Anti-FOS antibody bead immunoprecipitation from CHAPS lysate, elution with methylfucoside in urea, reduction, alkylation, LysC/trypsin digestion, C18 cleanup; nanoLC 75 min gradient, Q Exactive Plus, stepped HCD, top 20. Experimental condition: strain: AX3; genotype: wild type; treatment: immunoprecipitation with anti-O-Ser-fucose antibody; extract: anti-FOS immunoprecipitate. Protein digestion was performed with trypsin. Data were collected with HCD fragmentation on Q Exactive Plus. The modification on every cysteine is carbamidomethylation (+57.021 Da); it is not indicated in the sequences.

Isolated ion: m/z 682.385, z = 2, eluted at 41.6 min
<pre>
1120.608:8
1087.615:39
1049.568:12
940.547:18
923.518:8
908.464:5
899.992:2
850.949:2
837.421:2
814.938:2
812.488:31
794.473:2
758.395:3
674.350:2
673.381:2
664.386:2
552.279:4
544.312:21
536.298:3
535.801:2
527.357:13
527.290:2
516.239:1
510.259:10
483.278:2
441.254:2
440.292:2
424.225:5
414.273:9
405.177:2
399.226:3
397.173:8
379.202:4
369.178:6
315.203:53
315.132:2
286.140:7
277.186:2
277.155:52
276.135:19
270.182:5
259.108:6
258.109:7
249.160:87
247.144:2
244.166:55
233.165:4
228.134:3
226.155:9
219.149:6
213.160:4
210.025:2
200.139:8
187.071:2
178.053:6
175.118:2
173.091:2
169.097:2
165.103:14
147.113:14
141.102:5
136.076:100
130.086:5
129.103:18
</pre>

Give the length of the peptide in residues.
The peptide is 12 residues long.

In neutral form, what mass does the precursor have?
Evaluating 2 × (m/z − 1.00728) gives 1362.755 Da.

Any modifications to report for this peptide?
No reportable modification.

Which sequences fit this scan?
YLFQEGVLVAPK
Confidence: 0.99

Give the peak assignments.
m/z 129.103: y(1)-H2O+
m/z 130.086: y(1)-NH3+
m/z 136.076: imm. Y
m/z 141.102: int AP-CO
m/z 147.113: y(1)+
m/z 169.097: int AP
m/z 187.071: int EG
m/z 213.160: int VL
m/z 226.155: y(2)-H2O+
m/z 244.166: y(2)+
m/z 249.160: a(2)+
m/z 258.109: int QE
m/z 270.182: int GVL
m/z 276.135: int FQ
m/z 277.155: b(2)+
m/z 286.140: int EGV
m/z 315.132: int QEG
m/z 315.203: y(3)+
m/z 399.226: int EGVL
m/z 405.177: int FQE
m/z 414.273: y(4)+
m/z 424.225: b(3)+
m/z 527.357: y(5)+
m/z 535.801: y(10)-NH3++
m/z 544.312: y(10)++
m/z 552.279: b(4)+
m/z 673.381: precursor-H2O++
m/z 794.473: y(8)-H2O+
m/z 812.488: y(8)+
m/z 837.421: b(7)+
m/z 923.518: y(9)-NH3+
m/z 940.547: y(9)+
m/z 1049.568: b(9)+
m/z 1087.615: y(10)+
m/z 1120.608: b(10)+

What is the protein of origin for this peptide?
Small ribosomal subunit protein eS10 (rps10, O77082), residues 15 to 26.

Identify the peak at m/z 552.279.
m/z 552.279: b(4)+, the first 4 residues (YLFQ), charge 1+.

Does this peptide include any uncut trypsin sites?
Count: 0.

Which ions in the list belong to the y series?
y1, y2, y3, y4, y5, y8, y9 and y10.